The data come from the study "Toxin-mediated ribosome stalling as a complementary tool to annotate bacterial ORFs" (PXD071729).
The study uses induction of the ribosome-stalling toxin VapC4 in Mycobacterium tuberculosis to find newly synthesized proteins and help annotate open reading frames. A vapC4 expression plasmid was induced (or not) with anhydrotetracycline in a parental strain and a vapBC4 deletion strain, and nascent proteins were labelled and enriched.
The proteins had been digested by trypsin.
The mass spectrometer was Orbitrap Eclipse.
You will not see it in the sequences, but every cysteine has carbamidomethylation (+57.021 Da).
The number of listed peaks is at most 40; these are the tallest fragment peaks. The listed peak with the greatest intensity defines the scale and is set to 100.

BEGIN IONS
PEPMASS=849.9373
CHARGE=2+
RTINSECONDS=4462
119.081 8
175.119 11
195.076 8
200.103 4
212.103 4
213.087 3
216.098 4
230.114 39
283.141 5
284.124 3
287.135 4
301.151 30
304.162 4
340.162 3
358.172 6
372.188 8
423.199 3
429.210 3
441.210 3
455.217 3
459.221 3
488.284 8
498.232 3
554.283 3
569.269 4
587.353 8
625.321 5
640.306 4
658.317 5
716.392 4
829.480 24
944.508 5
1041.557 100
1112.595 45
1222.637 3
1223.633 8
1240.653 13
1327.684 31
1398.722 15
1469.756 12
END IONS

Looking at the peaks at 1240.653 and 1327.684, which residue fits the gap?
The gap equals 87.031 and corresponds to serine (S), which has a residue mass of 87.032.

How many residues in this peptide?
16 residues in total.

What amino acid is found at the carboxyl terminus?
R, that is, arginine.

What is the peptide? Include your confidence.
TQAASQAPDLEVAIER
Certainty: 99%
Alternatives: none

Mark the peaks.
1041.557 y9, 1112.595 y10, 230.114 b2, 1327.684 y12, 301.151 b3, 829.480 y7, 1398.722 y13, 1240.653 y11, 1469.756 y14, 175.119 y1, 587.353 y5, 488.284 y4, 372.188 b4, 1223.633 y11-17, 358.172 internal-QAAS, 658.317 b7, 944.508 y8, 625.321 internal-PDLEVA, 283.141 b3-18, 304.162 y2, 716.392 y6, 569.269 b6-18, 216.098 internal-SQ, 287.135 y2-17, 640.306 b7-18, 200.103 internal-QA, 212.103 b2-18, 455.217 internal-PDLE, 213.087 b2-17, 1222.637 y11-18, 554.283 internal-PDLEV, 459.221 b5, 441.210 b5-18, 284.124 b3-17

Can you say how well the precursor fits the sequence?
Error in ppm: +1.0 (calculated m/z 849.9365).